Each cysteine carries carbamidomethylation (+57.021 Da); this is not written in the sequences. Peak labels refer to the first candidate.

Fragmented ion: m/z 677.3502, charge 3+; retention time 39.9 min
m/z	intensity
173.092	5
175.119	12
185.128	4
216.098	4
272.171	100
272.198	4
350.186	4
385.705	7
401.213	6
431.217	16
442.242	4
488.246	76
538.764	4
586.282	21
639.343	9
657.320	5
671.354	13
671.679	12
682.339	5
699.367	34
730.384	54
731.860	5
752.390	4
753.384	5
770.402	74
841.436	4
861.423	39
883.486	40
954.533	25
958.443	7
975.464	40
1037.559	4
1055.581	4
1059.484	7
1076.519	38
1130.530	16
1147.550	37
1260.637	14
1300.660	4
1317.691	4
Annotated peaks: 175.119 y(1) | 272.171 y(2) | 401.213 y(3) | 488.246 y(4) | 730.384 y(5) | 861.423 y(6) | 431.217 y(6)^2 | 975.464 y(7) | 1076.519 y(8) | 538.764 y(8)^2 | 1147.550 y(9) | 1260.637 y(10) | 586.282 b(5) | 699.367 b(6) | 350.186 b(6)^2 | 770.402 b(7) | 385.705 b(7)^2 | 883.486 b(8) | 954.533 b(9) | 1055.581 b(10) | 1300.660 b(12) | 958.443 y(7)-NH3 | 1059.484 y(8)-NH3 | 1130.530 y(9)-NH3 | 682.339 b(6)-NH3 | 752.390 b(7)-H2O | 753.384 b(7)-NH3 | 1037.559 b(10)-H2O | 671.679 precursor-NH3^3 | 173.092 internal-AT | 185.128 internal-LA | 216.098 internal-TN
Assignment: KAEEQLALATNMK[GG]SEPR - 99%
Calculated monoisotopic mass: 2029.0262 Da; Error: +1.2 ppm; Intensity explained: 94%; Bond coverage: 12 of 16; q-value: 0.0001; Organism: Mus musculus; Precursor neutral mass: 2029.029 Da

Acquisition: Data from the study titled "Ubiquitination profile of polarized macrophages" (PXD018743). Taxon: Mus musculus. Conditions of this sample: material: macrophages; treatment: vehicle (PBS); extract: K-ε-GG ubiquitin remnant peptide enrichment. The enzyme used for digestion was trypsin. Instrument used: Q Exactive. Fragmentation used: HCD.